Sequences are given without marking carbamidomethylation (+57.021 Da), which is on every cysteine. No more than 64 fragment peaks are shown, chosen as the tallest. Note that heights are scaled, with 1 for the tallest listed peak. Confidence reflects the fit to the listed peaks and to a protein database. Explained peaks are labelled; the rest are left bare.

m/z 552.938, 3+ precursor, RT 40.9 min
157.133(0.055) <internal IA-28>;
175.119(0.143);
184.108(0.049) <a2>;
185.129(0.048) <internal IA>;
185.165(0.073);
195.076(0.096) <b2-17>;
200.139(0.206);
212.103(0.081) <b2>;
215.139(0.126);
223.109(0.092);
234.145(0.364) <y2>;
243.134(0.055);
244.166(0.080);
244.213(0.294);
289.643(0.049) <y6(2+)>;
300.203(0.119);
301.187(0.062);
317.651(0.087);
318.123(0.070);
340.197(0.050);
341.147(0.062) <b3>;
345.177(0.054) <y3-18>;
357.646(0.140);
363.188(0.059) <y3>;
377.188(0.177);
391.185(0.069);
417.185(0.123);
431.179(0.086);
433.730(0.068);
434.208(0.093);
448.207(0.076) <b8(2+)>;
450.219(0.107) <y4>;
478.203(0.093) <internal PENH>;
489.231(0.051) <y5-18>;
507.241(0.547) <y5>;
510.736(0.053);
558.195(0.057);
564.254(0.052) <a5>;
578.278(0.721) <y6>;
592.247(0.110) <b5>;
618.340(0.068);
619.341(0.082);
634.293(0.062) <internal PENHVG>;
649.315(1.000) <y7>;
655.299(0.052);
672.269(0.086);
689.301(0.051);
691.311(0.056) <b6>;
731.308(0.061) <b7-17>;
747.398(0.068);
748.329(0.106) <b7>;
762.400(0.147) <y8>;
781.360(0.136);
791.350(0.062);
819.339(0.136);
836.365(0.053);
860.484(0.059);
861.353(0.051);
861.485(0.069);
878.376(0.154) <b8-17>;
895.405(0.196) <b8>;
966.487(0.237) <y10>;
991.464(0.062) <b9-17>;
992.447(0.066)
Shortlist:
1. NPENHVGFIAAGSESK [high]
Mods: none
Elemental formula: C71H109N21O25
Explained intensity: 59%
Bond coverage: 12 of 15
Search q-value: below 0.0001
Source protein: Proteasome regulatory subunit, putative (EHI_005870, C4M2M2)
Position in protein: 43-58
Species: Entamoeba histolytica
Neutral mass: 1655.792 Da
Stretches of unproven order: N1-P2, N4-H5, S15-K16

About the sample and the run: Sample source (organism): Entamoeba histolytica HM-1:IMSS. The sample: strain: HM-1:IMSS; material: trophozoites; genotype: HA-EhRacM overexpression; treatment: DSP crosslinking; medium: BIS medium; extract: anti-HA co-immunoprecipitation eluate. Enzyme used for proteolysis: trypsin. MS/MS acquired on Orbitrap Fusion Lumos.